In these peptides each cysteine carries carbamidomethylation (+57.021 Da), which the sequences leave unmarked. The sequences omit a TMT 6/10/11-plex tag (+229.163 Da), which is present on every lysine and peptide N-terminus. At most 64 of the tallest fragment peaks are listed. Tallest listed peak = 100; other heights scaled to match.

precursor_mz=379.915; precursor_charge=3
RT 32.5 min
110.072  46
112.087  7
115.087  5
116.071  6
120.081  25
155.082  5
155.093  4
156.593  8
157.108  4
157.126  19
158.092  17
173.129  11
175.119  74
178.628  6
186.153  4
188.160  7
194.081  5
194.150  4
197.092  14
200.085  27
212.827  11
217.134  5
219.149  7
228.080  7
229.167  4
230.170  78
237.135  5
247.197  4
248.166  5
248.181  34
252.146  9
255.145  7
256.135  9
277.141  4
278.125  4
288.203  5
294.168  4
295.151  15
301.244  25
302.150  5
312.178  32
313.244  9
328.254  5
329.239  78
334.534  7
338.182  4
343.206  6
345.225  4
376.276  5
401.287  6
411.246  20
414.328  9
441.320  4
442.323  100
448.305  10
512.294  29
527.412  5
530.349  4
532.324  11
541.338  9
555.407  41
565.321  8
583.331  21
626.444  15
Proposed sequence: VLLATVHR - 99%
Modified residues: only the fixed ones
Matched intensity: 65%
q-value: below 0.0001
Taxon: Synechococcus elongatus
Neutral mass: 1136.723 Da
Residues the ladder does not order: none
Fragment assignments:
110.072  46 imm H
112.087  7 imm R-NH3
115.087  5 none
116.071  6 none
120.081  25 none
155.082  5 none
155.093  4 none
156.593  8 y2 2+
157.108  4 y1-H2O
157.126  19 none
158.092  17 y1-NH3
173.129  11 none
175.119  74 y1
178.628  6 none
186.153  4 none
188.160  7 none
194.081  5 none
194.150  4 none
197.092  14 none
200.085  27 none
212.827  11 none
217.134  5 none
219.149  7 none
228.080  7 none
229.167  4 none
230.170  78 cleaved tag
237.135  5 int. VH
247.197  4 none
248.166  5 none
248.181  34 none
252.146  9 none
255.145  7 none
256.135  9 none
277.141  4 none
278.125  4 none
288.203  5 none
294.168  4 y2-H2O
295.151  15 y2-NH3
301.244  25 a1
302.150  5 none
312.178  32 y2
313.244  9 none
328.254  5 none
329.239  78 b1
334.534  7 none
338.182  4 int. TVH
343.206  6 none
345.225  4 none
376.276  5 none
401.287  6 none
411.246  20 y3
414.328  9 a2
441.320  4 none
442.323  100 b2
448.305  10 none
512.294  29 y4
527.412  5 a3
530.349  4 none
532.324  11 none
541.338  9 none
555.407  41 b3
565.321  8 y5-H2O
583.331  21 y5
626.444  15 b4

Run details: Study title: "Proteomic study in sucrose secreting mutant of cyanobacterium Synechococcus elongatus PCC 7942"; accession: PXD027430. Organism(s): Synechococcus elongatus PCC 7942 = FACHB-805. Proteomic analysis of a Synechococcus elongatus PCC 7942 strain engineered for inducible sucrose secretion, to see how sucrose export changes the proteome. Samples were TMT-labelled and pooled, so the single run holds several conditions mixed together. Digestion protease: trypsin. Instrument used: Q Exactive HF.